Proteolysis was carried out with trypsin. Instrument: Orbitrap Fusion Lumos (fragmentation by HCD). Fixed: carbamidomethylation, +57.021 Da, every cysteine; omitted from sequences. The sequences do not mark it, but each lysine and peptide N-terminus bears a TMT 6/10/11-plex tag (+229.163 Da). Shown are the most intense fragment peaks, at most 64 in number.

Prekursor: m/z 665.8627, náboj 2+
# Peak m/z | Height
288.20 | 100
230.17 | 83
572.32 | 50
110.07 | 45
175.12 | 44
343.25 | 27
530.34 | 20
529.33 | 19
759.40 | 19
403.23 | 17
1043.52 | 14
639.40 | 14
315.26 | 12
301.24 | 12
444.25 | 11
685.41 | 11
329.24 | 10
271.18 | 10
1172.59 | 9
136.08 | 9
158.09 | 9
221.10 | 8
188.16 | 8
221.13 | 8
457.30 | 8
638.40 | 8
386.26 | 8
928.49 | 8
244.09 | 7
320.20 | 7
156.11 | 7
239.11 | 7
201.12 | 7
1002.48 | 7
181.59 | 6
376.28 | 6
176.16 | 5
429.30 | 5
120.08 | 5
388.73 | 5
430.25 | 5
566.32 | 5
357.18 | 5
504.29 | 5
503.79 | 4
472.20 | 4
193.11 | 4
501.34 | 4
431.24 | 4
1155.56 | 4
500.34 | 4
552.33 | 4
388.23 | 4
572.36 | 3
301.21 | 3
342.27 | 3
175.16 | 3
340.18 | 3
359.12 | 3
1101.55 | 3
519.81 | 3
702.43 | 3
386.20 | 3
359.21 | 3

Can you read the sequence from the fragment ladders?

The neutral mass is 1329.711 Da for the 2+ precursor at m/z 665.8627.

y ions, from the C-terminus, starting at water plus a proton (19.018):
y1 175.12: +156.10 = R
y2 288.20: +113.08 = L/I
y3 403.23: +115.03 = D
y ion 759.40: +356.17 = residues left unassigned
y ion 1002.48: +243.08 = a gap, perhaps D + Q, or E + N
What is left from the last y ion to MH+: 328.24 = V with the terminal +229.16

In the b series, reading runs from the N-terminus and begins at a proton (1.007):
b1 329.24: +328.23 = V with the terminal +229.16
b2 386.26: +57.02 = G
b3 457.30: +71.04 = A
b4 572.32: +115.02 = D
b5 685.41: +113.09 = L/I
b7 928.49: +243.08 = a gap, perhaps D + Q, or E + N
b8 1043.52: +115.03 = D
Delta mass, final b ion to full peptide (MH+ minus water): 269.19 = a gap, perhaps L/I + R

Combined: VGADL[243.08 Da]DLR. These steps give only the mass of each gap. L = Leu or Ile.

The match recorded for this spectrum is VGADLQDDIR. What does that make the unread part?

243.08 = QD (calculated 243.086)
Its calculated mass is 1329.709 Da, and the precursor gives 1329.711.

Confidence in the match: 99%
Annotated peaks:
158.09: y1-NH3
175.12: y1
230.17: whole tag
244.09: int QD
271.18: y2-NH3
288.20: y2
301.24: a1
329.24: b1
357.18: int DLQ
359.12: int QDD
386.20: y3-NH3
386.26: b2
403.23: y3
429.30: a3
457.30: b3
472.20: int DLQD
572.32: b4
685.41: b5
759.40: y6
928.49: b7
1002.48: y9
1043.52: b8